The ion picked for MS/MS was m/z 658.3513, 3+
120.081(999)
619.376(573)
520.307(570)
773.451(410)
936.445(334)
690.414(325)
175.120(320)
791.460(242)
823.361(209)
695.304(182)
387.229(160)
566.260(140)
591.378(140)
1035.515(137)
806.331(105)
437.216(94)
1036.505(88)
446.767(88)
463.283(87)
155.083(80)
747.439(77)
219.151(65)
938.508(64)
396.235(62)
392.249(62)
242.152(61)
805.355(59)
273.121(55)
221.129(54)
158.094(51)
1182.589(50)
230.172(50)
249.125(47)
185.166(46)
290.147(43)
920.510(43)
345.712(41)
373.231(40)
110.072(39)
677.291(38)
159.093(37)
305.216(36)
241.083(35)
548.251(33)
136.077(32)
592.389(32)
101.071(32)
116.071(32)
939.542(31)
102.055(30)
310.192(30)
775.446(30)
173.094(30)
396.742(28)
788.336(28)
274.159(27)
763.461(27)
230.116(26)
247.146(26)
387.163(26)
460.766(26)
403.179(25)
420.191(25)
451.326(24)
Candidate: (+304.21)-SAGVATFVLQEEFDR
Estimated confidence: 50%
Other possibilities: (+304.21)-SAGVATFVIQEEFDR [50%]
I/L variants: identical fragment masses.
Observed mass: 1972.032 Da
Annotation for the first candidate: 175.120 (y1) | 290.147 (y2) | 437.216 (y3) | 566.260 (y4) | 695.304 (y5) | 823.361 (y6) | 936.445 (y7) | 1035.515 (y8) | 1182.589 (y9) | 392.249 (b1) | 463.283 (b2) | 520.307 (b3) | 619.376 (b4) | 690.414 (b5) | 791.460 (b6) | 158.094 (y1-NH3) | 273.121 (y2-NH3) | 420.191 (y3-NH3) | 548.251 (y4-H2O) | 677.291 (y5-H2O) | 805.355 (y6-H2O) | 806.331 (y6-NH3) | 403.179 (y6-H2O++) | 773.451 (b6-H2O) | 591.378 (a4) | 763.461 (a6) | 155.083 (int AT-H2O) | 173.094 (int AT) | 219.151 (int FV-CO) | 221.129 (int TF-CO) | 242.152 (int LQ) | 247.146 (int FV) | 249.125 (int TF) | 101.071 (imm(Q)) | 102.055 (imm(E)) | 120.081 (imm(F)) | 305.216 (whole tag)

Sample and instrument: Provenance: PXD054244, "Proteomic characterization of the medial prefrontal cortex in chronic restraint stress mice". Organism: Mus musculus. Experimental condition: material: medial prefrontal cortex. The proteins were cleaved with trypsin. Spectra were acquired on Orbitrap Fusion Lumos.